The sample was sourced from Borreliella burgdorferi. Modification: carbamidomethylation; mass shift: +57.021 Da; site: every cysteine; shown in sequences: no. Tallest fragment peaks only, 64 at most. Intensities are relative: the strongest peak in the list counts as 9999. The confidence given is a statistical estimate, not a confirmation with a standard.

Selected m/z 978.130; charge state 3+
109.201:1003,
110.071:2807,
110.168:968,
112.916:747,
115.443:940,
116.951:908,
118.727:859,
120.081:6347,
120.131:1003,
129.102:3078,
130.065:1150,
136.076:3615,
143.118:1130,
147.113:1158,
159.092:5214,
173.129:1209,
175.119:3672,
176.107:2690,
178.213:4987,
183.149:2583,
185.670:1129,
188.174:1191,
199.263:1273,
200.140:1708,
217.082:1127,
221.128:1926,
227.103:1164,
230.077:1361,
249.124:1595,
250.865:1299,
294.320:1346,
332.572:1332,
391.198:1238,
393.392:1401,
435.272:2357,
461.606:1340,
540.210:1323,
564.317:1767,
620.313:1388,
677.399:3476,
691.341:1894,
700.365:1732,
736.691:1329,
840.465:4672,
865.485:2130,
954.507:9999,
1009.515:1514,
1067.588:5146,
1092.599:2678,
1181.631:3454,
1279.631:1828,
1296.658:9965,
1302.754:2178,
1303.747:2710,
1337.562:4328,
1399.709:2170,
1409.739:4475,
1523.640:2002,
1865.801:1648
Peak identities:
175.119,y1+
435.272,y3+
564.317,y4+
677.399,y5+
840.465,y6+
954.507,y7+
1067.588,y8+
1181.631,y9+
1296.658,y10+
1409.739,y11+
249.124,b2+
1337.562,b11+
1523.640,b12+
1865.801,b15+
1279.631,y10-NH3+
221.128,a2+
217.082,internal SE
230.077,internal DN
391.198,internal LNY
110.071,Imm-H
120.081,Imm-F
136.076,Imm-Y
159.092,Imm-W
Likeliest peptide: FTSECFIHNSNWLDNLNYIEFLR, probability 99%
Formula: C134H190N34O39S
Intensity explained: 59%
Cleavages seen: 12 of 22
Residues the ladder does not order: F1-T2, S3-N11, F21-L22